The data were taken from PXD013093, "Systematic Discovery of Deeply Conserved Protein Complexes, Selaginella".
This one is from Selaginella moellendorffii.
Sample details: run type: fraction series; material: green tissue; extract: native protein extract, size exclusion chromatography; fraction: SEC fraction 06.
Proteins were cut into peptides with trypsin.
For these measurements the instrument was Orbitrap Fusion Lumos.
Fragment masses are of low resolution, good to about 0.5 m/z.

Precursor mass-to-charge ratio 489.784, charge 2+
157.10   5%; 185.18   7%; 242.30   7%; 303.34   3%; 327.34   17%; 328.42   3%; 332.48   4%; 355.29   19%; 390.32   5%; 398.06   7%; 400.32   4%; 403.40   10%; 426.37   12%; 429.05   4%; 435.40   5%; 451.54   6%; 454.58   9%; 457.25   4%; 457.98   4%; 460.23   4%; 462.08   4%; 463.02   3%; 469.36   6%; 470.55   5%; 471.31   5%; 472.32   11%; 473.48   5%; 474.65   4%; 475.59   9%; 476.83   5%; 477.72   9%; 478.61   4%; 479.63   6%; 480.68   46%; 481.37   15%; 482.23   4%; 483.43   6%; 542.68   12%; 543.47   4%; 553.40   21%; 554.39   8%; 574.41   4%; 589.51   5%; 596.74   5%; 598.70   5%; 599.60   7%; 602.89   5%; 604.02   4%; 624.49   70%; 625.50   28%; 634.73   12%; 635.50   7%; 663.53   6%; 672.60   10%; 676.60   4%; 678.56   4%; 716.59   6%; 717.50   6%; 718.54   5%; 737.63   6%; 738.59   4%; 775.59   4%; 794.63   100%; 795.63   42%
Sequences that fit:
#1 ALGIAYSVGK - near certain
Molecular formula: C45H75N11O13; Monoisotopic mass: 977.5546 Da; Backbone bonds with an ion: 8 of 9; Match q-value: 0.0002; Measured neutral mass: 977.553 Da
Identified fragments: b2 185.18, b3 242.30, y3 303.34, a4 327.34, b4 355.29, y4 390.32, b5 426.37, y9^2 454.58, p-H2O^2 480.68, y5 553.40, y5 iso1 554.39, b6 589.51, y6 624.49, y6 iso1 625.50, b7 676.60, y7 737.63, y7 iso1 738.59, b8 775.59, y8 794.63, y8 iso1 795.63